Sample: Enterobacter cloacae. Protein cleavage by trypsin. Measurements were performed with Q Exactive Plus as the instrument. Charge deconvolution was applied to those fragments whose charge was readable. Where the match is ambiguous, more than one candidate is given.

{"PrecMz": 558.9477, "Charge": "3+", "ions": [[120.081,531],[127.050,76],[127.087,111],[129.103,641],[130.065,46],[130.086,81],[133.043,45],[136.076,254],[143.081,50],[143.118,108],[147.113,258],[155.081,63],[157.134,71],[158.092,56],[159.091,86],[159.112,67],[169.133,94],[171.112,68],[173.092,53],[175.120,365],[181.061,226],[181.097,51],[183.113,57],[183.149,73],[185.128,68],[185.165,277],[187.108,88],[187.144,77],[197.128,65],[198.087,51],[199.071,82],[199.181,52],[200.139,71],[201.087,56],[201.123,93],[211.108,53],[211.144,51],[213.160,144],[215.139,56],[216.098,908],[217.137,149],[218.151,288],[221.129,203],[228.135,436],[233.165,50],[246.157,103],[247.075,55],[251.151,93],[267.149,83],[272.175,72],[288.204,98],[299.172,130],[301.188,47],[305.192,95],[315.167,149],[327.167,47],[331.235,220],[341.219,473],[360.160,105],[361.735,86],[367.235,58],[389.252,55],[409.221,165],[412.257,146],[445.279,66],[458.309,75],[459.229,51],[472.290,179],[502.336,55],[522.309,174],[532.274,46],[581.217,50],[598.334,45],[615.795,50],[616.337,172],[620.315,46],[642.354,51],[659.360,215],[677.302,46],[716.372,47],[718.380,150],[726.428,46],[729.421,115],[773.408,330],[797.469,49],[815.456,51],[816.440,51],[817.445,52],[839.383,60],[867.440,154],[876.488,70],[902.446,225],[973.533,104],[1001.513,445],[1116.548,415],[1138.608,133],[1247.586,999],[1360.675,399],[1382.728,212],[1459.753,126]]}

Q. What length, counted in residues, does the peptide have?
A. The peptide has 14 residues.

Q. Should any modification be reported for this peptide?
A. No, none.

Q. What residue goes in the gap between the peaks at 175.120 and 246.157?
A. The residue matching the gap of 71.037 is alanine (A), residue mass 71.037.

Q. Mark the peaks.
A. 175.12 is y1, 246.16 is y2, 409.22 is y3, 522.31 is y4, 659.36 is y5, 773.41 is y6, 1001.51 is y8, 1116.55 is y9, 1247.59 is y10, 1360.68 is y11, 1459.75 is y12, 216.10 is b2, 315.17 is b3, 158.09 is y1-17, 198.09 is b2-18, 199.07 is b2-17, 341.22 is internal-QVI, 360.16 is internal-IMD, 459.23 is internal-VIMD, 136.08 is immonium Y

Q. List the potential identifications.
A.
* SQVIMDVENHLYAR | 99%

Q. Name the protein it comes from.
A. Glucans biosynthesis protein D (mdoD, A0ABD0BZE4), residues 253 to 266.

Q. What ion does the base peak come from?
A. What appears at m/z 1247.586 is y10, namely the last 10 residues (MDVENHLYAR), charge 1+.

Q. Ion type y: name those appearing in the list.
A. y1, y2, y3, y4, y5, y6, y8, y9, y10, y11 and y12.

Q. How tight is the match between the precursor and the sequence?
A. m/z calculated: 558.9471. Resulting error: +1.0 ppm.